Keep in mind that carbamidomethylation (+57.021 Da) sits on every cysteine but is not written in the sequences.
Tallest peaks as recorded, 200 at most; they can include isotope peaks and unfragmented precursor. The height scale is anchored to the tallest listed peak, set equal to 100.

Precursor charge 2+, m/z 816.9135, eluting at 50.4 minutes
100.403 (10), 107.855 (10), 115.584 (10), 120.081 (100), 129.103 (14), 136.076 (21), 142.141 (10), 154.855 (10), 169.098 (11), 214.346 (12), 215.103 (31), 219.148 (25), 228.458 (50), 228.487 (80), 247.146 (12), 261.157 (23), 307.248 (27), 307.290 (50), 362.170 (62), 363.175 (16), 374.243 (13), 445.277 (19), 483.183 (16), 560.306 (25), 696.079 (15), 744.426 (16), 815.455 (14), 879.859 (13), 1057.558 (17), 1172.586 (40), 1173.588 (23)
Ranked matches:
1. VDFVDGGQAAIDAINK (99%)
Chemical formula: C71H113N19O25
Theoretical neutral mass: 1631.8155 Da
Error: -1.9 ppm
Intensity explained: 55%
Bonds covered: 9 of 15
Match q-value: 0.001
Protein match: Putative blood meal-induced serine protease inhibitor (A0A147BWE2)
Location: 140-155
Species: Ixodes ricinus
Order not shown by the fragments: V1-D2, G6-A9, A10-I11, N15-K16
Matched peaks: immonium F 120.081, b_3 362.170, y_12 1172.586, b_2 215.103, internal FV-CO 219.148, y_5 560.306, y_12 13C 1173.588, y_2 261.157, y_4 445.277, y_11 1057.558, b_3 13C 363.175, y_7 744.426, y_1-H2O 129.103, y_3 374.243, internal FV 247.146

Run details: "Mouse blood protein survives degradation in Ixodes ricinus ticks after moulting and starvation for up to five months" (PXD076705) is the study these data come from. The sample analysed here came from Ixodes ricinus. The proteins were cleaved with trypsin. Fragment spectra were generated by HCD and measured on Q Exactive HF.